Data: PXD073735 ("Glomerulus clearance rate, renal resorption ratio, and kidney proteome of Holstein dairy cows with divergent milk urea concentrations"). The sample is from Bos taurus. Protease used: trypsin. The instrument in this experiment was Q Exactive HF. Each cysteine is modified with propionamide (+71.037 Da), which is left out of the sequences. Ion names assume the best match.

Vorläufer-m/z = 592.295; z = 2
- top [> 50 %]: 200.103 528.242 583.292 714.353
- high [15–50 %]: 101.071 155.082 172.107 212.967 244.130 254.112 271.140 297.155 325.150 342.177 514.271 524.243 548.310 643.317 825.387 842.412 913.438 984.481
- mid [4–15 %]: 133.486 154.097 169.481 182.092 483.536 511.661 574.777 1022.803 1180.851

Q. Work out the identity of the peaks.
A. a1 (101.071); PG internal (155.082); a2 (172.107); b2-H2O (182.092); b2 (200.103); y3 (244.130); b3-NH3 (254.112); b3 (271.140); b4-NH3 (325.150); b4 (342.177); y6 (514.271); b6-NH3 (524.243); prec-H2O^2 (583.292); y7 (643.317); y8 (714.353); y9-NH3 (825.387); y9 (842.412); y10 (913.438); y11 (984.481)

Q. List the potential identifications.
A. QAAAQAEGGRPGA, 0.99